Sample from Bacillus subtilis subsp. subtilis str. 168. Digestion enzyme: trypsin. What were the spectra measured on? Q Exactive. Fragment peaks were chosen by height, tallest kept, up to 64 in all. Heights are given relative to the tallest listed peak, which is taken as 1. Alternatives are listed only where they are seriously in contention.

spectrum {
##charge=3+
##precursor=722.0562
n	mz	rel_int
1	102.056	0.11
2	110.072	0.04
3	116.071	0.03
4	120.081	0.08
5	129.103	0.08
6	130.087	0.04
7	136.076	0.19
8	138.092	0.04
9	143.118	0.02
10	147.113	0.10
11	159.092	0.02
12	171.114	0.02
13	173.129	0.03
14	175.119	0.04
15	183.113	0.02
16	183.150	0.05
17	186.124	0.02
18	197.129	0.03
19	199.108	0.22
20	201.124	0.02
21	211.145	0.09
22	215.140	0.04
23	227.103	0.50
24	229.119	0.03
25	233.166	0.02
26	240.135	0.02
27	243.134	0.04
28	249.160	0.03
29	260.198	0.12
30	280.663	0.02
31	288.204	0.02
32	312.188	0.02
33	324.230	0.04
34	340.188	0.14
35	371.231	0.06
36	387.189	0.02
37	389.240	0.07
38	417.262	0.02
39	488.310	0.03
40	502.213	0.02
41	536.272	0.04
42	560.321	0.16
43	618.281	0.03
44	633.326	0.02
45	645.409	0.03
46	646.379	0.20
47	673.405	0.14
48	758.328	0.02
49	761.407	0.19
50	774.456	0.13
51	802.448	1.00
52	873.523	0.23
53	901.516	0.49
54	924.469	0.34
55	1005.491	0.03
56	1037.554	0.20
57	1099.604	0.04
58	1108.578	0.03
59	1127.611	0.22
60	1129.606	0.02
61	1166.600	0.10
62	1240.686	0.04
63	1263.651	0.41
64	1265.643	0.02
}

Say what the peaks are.
147.113 -> y1 | 260.198 -> y2 | 389.240 -> y3 | 488.310 -> y4 | 646.379 -> y6 | 761.407 -> y7 | 924.469 -> y8 | 1037.554 -> y9 | 1166.600 -> y10 | 1263.651 -> y11 | 417.262 -> b3 | 560.321 -> b4 | 280.663 -> b4^2 | 673.405 -> b5 | 802.448 -> b6 | 901.516 -> b7 | 1127.611 -> b9 | 1240.686 -> b10 | 129.103 -> y1-18 | 130.087 -> y1-17 | 371.231 -> y3-18 | 645.409 -> a5 | 774.456 -> a6 | 873.523 -> a7 | 173.129 -> internal-TV-28 | 183.113 -> internal-TV-18 | 197.129 -> internal-VP | 199.108 -> internal-PE-28 | 201.124 -> internal-TV | 215.140 -> internal-IE-28 | 227.103 -> internal-PE | 229.119 -> internal-EV | 243.134 -> internal-IE | 340.188 -> internal-PEI | 387.189 -> internal-GTVE | 618.281 -> internal-PEIYD | 102.056 -> immonium E | 120.081 -> immonium F | 136.076 -> immonium Y

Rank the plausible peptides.
RLFE[Methyl]IEVPEIYDGTVELK
Estimated probability: 85%

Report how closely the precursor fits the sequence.
The calculated m/z equals 722.0561; accordingly, the error equals +0.2 ppm.